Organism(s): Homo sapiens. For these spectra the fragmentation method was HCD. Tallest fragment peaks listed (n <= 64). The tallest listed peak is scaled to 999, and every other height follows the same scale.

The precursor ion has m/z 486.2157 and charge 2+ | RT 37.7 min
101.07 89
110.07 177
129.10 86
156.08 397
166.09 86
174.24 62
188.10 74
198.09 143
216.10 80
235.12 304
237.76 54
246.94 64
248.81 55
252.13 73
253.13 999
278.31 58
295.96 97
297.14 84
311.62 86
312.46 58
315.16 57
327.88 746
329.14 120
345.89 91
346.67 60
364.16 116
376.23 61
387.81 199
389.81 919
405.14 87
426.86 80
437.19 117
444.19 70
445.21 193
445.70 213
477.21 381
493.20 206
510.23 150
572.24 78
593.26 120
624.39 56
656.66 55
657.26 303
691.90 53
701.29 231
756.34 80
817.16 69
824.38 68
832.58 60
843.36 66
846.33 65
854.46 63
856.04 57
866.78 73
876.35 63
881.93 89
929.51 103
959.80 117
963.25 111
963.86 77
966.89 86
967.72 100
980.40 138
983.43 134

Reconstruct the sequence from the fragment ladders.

The neutral mass is 970.417 Da for the 2+ precursor at m/z 486.2157.

Starting from water plus a proton (19.018), the y series reads from the C-terminus:
y1 156.08: +137.06 = H
y2 253.13: +97.05 = P
y4 510.23: +257.10 = a gap that could be A + W, or C(+57.02) + P, or E + Q
y5 657.26: +147.03 = M(+15.99)
y6 756.34: +99.08 = V
y7 843.36: +87.02 = S
MH+ minus the last y ion: 128.06 = Q

b series from the N-terminal end, starting value H+ (1.007):
b2 216.10: +215.09 = a gap that could be N + T, or Q + S
b3 315.16: +99.06 = V

Reading, N- to C-terminus: QSVM(+15.99)<257.10>PH (unresolved stretches are given as masses).

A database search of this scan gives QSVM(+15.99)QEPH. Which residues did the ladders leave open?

QE weighs 257.101, for the gap of 257.10.
Whole peptide: calculated 970.418 Da, measured 970.417.

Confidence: 99%
Ion assignments:
mz,ion
156.08,y1
253.13,y2
510.23,y4
657.26,y5
329.14,y5²⁺
756.34,y6
843.36,y7
216.10,b2
315.16,b3
235.12,y2-H2O
364.16,y3-H2O
493.20,y4-NH3
593.26,y5-CH4SO
297.14,y5-CH4SO²⁺
198.09,b2-H2O
444.19,b4-H2O
572.24,b5-H2O
701.29,b6-H2O
101.07,a1
188.10,a2
477.21,precursor-H2O²⁺
405.14,int M(+15.99)QE
110.07,immonium H